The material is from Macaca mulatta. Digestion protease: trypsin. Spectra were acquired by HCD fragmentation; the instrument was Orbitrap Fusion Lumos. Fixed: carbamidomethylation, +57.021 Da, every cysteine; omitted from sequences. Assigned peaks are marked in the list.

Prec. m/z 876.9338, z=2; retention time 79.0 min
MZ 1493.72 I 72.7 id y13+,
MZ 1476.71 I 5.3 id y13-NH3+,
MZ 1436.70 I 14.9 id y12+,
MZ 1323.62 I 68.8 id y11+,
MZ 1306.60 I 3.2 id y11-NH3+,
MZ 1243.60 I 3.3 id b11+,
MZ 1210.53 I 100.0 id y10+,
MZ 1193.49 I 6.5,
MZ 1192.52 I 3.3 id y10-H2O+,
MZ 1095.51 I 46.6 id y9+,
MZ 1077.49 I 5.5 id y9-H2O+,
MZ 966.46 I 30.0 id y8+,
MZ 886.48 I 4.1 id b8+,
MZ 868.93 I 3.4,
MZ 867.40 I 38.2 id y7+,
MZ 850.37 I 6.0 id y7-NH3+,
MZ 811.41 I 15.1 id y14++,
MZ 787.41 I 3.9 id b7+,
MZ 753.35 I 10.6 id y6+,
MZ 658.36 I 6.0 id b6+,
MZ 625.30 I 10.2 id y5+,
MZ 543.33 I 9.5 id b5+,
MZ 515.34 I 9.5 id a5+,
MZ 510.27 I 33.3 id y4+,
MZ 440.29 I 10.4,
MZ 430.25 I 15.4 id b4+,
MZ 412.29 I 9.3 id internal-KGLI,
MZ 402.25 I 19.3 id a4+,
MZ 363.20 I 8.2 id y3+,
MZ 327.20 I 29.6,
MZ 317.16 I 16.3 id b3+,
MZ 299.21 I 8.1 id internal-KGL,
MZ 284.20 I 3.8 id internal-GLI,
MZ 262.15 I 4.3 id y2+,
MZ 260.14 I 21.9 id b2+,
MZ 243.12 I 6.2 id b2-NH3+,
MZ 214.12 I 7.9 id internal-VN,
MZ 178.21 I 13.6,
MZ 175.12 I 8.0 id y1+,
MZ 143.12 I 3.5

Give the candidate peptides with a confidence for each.
MKGLIDEVNQDFTSR 0.99

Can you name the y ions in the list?
y1, y2, y3, y4, y5, y6, y7, y8, y9, y10, y11, y12, y13 and y14.

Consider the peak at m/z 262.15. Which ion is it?
That peak, m/z 262.15, is y2+: the last 2 residues (SR), charge 1+.

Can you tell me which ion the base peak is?
m/z 1210.53, ion y10+, the last 10 residues (DEVNQDFTSR), charge 1+.

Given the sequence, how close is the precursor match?
A theoretical m/z of 876.9329 puts the error at +1.0 ppm.